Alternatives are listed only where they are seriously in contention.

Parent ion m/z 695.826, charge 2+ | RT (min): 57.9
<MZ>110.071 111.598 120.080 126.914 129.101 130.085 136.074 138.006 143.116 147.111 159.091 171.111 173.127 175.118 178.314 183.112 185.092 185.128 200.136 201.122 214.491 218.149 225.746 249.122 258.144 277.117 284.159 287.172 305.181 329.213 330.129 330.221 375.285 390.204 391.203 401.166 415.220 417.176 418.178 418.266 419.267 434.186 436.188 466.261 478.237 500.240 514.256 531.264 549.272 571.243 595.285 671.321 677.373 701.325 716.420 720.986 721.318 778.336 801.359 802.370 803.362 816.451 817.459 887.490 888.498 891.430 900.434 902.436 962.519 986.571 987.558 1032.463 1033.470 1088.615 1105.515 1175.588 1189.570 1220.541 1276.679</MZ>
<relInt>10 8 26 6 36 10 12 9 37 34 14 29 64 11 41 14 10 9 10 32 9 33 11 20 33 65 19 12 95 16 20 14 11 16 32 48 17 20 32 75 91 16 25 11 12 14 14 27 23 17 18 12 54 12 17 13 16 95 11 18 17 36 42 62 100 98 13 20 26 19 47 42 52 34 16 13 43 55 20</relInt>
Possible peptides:
- AVDDVLGGEDSWK (confidence 99%)
Modified residues: none | Calculated mass: 1389.6412 Da | Bond coverage: 7 of 12 | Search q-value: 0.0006 | Source protein: DNA-directed RNA polymerase subunit (FGENESH: predicted gene_15.13, A0A061BFK7) | Residues: 47-59 | Protein's organism: Rhodotorula toruloides
Assigned peaks: 891.43 is y8 | 778.34 is y7 | 1220.54 is y11 | 401.17 is b4 | 143.12 is a2 | 129.10 is y1-H2O | 147.11 is y1 | 258.14 is a3 | 171.11 is b2 | 330.13 is int VDD | 721.32 is y6 | 1105.52 is y10 | 500.24 is b5 | 159.09 is W immonium | 130.09 is y1-NH3

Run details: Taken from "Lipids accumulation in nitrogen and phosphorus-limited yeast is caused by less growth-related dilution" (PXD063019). The study's record names Yarrowia lipolytica and Rhodotorula toruloides. Recorded for this sample: strain: IFO0880; material: cells; method: label-free data-dependent acquisition, Orbitrap Fusion Lumos. Proteolysis: trypsin. Fragmented using HCD.